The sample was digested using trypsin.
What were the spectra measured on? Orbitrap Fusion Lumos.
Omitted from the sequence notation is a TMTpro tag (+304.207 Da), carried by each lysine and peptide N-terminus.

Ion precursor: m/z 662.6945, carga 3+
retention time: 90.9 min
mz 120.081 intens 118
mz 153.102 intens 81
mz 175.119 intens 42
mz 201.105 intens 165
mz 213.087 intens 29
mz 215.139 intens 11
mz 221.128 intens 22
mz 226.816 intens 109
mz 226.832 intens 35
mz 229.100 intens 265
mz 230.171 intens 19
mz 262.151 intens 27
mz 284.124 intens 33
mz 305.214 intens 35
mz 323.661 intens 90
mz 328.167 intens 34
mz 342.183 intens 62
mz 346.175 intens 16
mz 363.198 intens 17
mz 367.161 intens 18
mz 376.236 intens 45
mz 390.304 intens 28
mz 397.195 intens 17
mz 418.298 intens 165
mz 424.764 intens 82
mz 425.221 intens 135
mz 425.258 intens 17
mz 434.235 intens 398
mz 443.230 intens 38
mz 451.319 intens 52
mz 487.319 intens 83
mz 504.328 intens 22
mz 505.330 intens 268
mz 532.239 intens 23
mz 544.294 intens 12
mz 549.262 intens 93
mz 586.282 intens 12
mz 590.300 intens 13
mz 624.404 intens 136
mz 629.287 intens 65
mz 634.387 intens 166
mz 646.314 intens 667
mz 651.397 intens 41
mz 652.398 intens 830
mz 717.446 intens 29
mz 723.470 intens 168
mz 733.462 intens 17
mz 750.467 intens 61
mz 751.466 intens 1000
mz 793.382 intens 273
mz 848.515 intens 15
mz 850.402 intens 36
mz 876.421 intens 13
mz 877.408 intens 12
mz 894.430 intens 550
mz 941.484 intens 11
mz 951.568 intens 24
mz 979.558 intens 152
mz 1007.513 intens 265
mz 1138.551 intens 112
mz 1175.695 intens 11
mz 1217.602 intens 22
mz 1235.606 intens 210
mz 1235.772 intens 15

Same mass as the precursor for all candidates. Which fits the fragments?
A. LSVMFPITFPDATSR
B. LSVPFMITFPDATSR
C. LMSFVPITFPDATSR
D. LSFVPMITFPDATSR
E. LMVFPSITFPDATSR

D = LSFVPMITFPDATSR. b and y ions matched in the spectrum: 14 for A, 16 for B, 13 for C, 19 for D and 13 for E.

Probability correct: 99%
Fragment ions: y1 = 175.119, y2 = 262.151, y3 = 363.198, y4 = 434.235, y5 = 549.262, y6 = 646.314, y6++ = 323.661, y7 = 793.382, y7++ = 397.195, y8 = 894.430, y9 = 1007.513, y10 = 1138.551, y11 = 1235.606, b1 = 418.298, b2 = 505.330, b3 = 652.398, b4 = 751.466, b5 = 848.515, b6 = 979.558, y3-NH3 = 346.175, y5-NH3 = 532.239, y6-NH3 = 629.287, y8-H2O = 876.421, y8-NH3 = 877.408, y11-H2O = 1217.602, b2-H2O = 487.319, b3-H2O = 634.387, b4-H2O = 733.462, a1 = 390.304, a3 = 624.404, a4 = 723.470, a6 = 951.568, internal-PM-CO = 201.105, internal-PD = 213.087, internal-IT = 215.139, internal-PM = 229.100, internal-PDA = 284.124, internal-VPM = 328.167, internal-PMI = 342.183, internal-PMIT = 443.230, internal-PMITF = 590.300, F immonium = 120.081, whole tag = 305.214